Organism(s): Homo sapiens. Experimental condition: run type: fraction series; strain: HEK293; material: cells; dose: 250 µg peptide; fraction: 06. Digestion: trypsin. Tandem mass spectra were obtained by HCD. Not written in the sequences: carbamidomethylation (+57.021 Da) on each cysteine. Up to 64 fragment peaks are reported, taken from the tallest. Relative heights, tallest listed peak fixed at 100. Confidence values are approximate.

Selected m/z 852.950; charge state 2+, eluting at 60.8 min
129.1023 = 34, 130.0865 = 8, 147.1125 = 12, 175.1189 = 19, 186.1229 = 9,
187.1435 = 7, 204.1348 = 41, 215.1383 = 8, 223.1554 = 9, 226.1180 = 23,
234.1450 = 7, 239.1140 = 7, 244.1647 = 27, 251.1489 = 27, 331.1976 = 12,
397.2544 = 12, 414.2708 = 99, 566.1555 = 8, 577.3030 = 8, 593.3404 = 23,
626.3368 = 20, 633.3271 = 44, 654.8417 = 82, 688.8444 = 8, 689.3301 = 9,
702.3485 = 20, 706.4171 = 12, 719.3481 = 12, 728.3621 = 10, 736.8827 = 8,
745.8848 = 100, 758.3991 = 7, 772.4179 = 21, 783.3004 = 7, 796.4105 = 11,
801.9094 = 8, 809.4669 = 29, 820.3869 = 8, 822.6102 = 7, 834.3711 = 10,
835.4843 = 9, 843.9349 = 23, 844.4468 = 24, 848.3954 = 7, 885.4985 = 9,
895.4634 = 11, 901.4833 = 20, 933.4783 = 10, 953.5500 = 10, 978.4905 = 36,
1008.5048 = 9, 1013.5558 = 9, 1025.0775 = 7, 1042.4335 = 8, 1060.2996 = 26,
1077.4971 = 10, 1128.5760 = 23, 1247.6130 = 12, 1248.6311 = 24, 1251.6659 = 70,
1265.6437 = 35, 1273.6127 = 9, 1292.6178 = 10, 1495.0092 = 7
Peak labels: 129.1023 y1-H2O+, 130.0865 y1-NH3+, 147.1125 y1+, 186.1229 y2-H2O+, 187.1435 a2+, 204.1348 y2+, 215.1383 b2+, 226.1180 internal PQ, 414.2708 y4+, 577.3030 b5+, 633.3271 y11++, 688.8444 y12-NH3++, 719.3481 internal PQHDQI, 736.8827 y13-H2O++, 745.8848 y13++, 772.4179 y7+, 796.4105 y14++, 820.3869 b7+, 843.9349 p-H2O++, 844.4468 p-NH3++, 885.4985 y8+, 933.4783 b8+, 1013.5558 y9+, 1128.5760 y10+, 1247.6130 y11-H2O+, 1248.6311 y11-NH3+, 1265.6437 y11+, 1273.6127 b11-H2O+
Top hit: LTPQHDQIQTQ(+0.98)PLGK - 60% or LTPQHDQIQ(+0.98)TQPLGK - 40%
The peaks do not settle the modification site.
From protein: mRNA-decapping enzyme 1A (DCP1A, Q9NPI6) | Species: Homo sapiens